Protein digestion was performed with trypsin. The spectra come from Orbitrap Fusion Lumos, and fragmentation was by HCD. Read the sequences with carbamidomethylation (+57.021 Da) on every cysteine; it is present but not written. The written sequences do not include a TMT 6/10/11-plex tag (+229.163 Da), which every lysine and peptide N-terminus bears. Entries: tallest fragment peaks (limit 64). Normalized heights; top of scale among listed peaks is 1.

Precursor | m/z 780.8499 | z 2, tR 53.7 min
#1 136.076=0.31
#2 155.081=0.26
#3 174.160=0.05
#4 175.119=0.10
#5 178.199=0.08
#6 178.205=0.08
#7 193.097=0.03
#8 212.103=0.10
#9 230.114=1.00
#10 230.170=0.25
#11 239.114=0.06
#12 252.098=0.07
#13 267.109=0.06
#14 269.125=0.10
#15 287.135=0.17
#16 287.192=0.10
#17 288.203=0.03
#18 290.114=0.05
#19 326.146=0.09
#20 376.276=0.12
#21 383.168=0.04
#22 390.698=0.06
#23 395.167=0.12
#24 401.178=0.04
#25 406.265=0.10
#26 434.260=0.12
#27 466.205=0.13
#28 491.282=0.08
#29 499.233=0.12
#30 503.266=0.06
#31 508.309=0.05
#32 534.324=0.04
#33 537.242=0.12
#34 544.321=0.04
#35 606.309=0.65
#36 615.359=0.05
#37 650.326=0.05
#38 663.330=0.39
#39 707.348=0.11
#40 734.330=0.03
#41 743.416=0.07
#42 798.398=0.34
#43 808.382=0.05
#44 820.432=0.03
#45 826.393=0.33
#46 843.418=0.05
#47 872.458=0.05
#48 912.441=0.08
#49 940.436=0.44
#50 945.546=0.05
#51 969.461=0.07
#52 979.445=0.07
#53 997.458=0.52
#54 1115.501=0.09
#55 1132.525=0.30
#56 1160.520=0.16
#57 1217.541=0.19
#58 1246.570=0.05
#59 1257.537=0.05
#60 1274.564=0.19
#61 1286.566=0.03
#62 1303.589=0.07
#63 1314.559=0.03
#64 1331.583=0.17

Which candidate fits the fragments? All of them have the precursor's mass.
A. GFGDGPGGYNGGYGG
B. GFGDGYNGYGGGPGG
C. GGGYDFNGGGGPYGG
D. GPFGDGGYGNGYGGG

It's B: GFGDGYNGYGGGPGG. The b and y ion matches total 5 for A, 15 for B, 4 for C and 1 for D.

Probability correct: 99%
Assigned peaks: [(230.11, "y3 +PGG"), (287.14, "y4 +G"), (401.18, "y6 +GG"), (287.19, "b1 +G"), (434.26, "b2 +F"), (491.28, "b3 +G"), (606.31, "b4 +D"), (663.33, "b5 +G"), (826.39, "b6 +Y"), (940.44, "b7 +N"), (997.46, "b8 +G"), (1160.52, "b9 +Y"), (1217.54, "b10 +G"), (1274.56, "b11 +G"), (1331.58, "b12 +G"), (212.10, "y3-H2O"), (269.13, "y4-H2O"), (808.38, "b6-H2O"), (979.45, "b8-H2O"), (1257.54, "b11-NH3"), (1314.56, "b12-NH3"), (406.27, "a2"), (798.40, "a6"), (912.44, "a7"), (969.46, "a8"), (1132.53, "a9"), (1246.57, "a11"), (1303.59, "a12"), (155.08, "int. GP"), (136.08, "imm Y"), (230.17, "whole tag")]